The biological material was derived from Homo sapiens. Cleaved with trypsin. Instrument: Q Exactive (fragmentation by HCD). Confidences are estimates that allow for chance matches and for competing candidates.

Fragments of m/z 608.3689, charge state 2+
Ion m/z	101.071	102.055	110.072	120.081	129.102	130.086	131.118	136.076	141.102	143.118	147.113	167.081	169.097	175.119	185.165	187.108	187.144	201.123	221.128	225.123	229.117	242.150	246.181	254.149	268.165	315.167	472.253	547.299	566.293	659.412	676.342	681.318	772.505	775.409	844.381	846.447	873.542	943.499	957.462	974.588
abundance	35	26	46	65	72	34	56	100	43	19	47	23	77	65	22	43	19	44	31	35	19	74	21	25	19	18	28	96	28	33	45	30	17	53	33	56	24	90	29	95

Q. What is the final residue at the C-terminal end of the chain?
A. That is lysine (K).

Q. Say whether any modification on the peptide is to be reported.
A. No.

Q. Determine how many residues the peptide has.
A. It has 11 residues.

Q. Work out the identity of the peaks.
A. 101.071 (imm(Q)); 129.102 (y1-H2O); 130.086 (y1-NH3); 147.113 (y1); 225.123 (b2-NH3); 242.150 (b2); 246.181 (y2); 315.167 (internal LSN); 659.412 (y6); 873.542 (y8); 974.588 (y9)

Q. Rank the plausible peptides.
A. IQTTLSNLVVK
Probability: 0.99
Other possibilities: -

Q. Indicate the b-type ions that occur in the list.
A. b2.

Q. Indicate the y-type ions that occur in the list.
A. y1, y2, y6, y8 and y9.

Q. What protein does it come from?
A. Protein MCM10 homolog (MCM10, Q7L590), residues 483 to 493.

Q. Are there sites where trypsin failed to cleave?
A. Missed cleavages: none.